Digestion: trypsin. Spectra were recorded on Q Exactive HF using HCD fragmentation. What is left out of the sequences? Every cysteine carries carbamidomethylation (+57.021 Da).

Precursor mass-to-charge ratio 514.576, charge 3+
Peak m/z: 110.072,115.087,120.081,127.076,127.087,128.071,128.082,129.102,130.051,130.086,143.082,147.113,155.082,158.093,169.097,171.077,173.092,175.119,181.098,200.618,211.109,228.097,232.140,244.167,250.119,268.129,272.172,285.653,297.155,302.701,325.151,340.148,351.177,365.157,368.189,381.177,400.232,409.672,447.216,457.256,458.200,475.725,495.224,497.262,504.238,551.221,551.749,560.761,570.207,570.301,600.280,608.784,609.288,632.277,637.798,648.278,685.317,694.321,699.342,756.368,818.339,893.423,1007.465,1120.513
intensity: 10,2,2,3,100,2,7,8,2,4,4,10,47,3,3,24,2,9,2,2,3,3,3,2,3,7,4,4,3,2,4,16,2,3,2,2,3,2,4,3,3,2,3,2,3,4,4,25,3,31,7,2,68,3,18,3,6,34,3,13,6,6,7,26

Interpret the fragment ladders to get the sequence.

Precursor neutral mass is 1540.706 Da (m/z 514.576, charge state 3+).

Beginning at water plus a proton (19.018), read the y ions from the C-terminus:
y1 175.119: +156.101 = R
y2 232.140: +57.021 = G
y4 400.232: +168.092 = a gap consistent with A + P
y5 457.256: +57.024 = G
y6 570.301: +113.045 = P(+15.99)
y7 699.342: +129.041 = E
y8 756.368: +57.026 = G
y9 893.423: +137.055 = H
y? 1007.465: +114.042 = maybe N, or G + G
y? 1120.513: +113.048 = P(+15.99)
Delta (MH+ - last y): 421.20 = an unresolved gap

b series, reading in from the N-terminus, initial value a proton (1.007):
b2 155.082: +154.075 = a gap consistent with G + P
b3 268.129: +113.047 = P(+15.99)
b4 325.151: +57.022 = G

Given the precursor mass, the b ion at 325.151 and the y ion at 1120.513 break bonds that are 97.06 apart: P

Combined: <154.075>P[+15.9949]GPP[+15.9949]<114.042>HGEP[+15.9949]G<168.092>GR. These steps give only the mass of each gap.

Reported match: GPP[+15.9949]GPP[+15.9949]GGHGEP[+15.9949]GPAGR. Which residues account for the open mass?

The gap of 154.075 is GP, calculated 154.074.
The gap of 114.042 is GG, calculated 114.043.
The gap of 168.092 is PA, calculated 168.090.
Calculated mass 1540.702 Da; observed 1540.706 Da.

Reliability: 0.90
Assigned peaks:
127.087	a(2)
609.288	y(13)++
155.082	b(2)
694.321	y(15)++
570.301	y(6)
1120.513	y(12)
560.761	y(12)++
171.077	int(P[+15.9949]G)
637.798	y(14)++
756.368	y(8)
110.072	imm H
175.119	y(1)
268.129	b(3)
1007.465	y(11)
600.280	y(13)-H2O++
893.423	y(9)
685.317	y(15)-H2O++
143.082	int(P[+15.9949]G-CO)
551.221	int(P[+15.9949]GGHGE)
285.653	y(6)++
325.151	b(4)
447.216	y(9)++
158.093	y(1)-NH3
297.155	a(4)
504.238	y(11)++
228.097	int(P[+15.9949]GG)
169.097	int(PA)
250.119	b(3)-H2O
457.256	y(5)
211.109	int(PP[+15.9949])
365.157	int(P[+15.9949]GGH)
699.342	y(7)
232.140	y(2)
400.232	y(4)
381.177	int(P[+15.9949]GPP[+15.9949])
200.618	y(4)++
475.725	y(10)++